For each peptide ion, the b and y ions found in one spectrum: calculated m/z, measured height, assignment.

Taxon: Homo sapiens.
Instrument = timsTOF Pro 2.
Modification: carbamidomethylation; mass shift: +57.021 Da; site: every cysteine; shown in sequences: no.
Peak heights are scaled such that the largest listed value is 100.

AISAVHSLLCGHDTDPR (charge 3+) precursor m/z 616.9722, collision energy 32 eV
272.160	34	b3
272.172	100	y2
343.198	47	b4
442.266	7	b5
479.196	29	y8^2
488.246	36	y4
579.325	29	b6
603.273	27	y5
666.357	18	b7
681.335	24	b13^2
740.332	20	y6
753.860	59	y13^2
789.372	22	b15^2
892.525	24	b9
957.384	15	y8
1070.468	21	y9
1109.577	35	b11
1183.552	21	y10
1270.584	19	y11

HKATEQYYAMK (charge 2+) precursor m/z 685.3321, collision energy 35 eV
266.161	32	b2
512.254	100	y4
695.347	34	b6
803.376	75	y6
932.418	57	y7
1092.511	85	b9
1232.598	90	y10

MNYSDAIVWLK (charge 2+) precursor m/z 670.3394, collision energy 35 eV
246.091	53	b2
260.197	78	y2
409.154	51	b3
446.276	100	y3
496.186	21	b4
545.345	99	y4
611.213	34	b5
658.429	32	y5
682.250	10	b6
729.466	22	y6
844.493	26	y7
931.525	88	y8
1094.588	63	y9
1208.631	38	y10

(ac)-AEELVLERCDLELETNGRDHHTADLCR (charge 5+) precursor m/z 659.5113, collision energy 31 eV
335.150	40	y2
372.140	89	b3
436.706	58	y7^2
448.234	46	y3
485.224	100	b4
505.235	40	y8^2
563.261	15	y4
584.293	55	b5
634.298	83	y5
669.310	35	y11^2
726.331	48	y12^2
735.345	34	y6
776.855	36	y13^2
826.419	30	b7
841.377	59	y14^2
872.404	15	y7
897.919	30	y15^2
962.440	27	y16^2
1009.463	40	y8
1018.982	8	y17^2
1257.578	7	b10

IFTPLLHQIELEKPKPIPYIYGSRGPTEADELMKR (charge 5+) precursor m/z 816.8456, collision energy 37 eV
362.207	43	b3
396.208	44	y6^2
547.338	44	y4
676.381	100	y5
822.487	17	b7
855.417	51	y15^2
894.525	19	b15^2
1042.017	47	y18^2
1147.086	53	y20^2
1189.588	67	y10
1259.660	80	y22^2

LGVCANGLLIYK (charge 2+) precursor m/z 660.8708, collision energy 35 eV
310.176	46	y2
423.260	16	y3
706.450	63	y6
785.397	49	b8
820.493	100	y7
891.530	63	y8
898.482	35	b9
1051.560	54	y9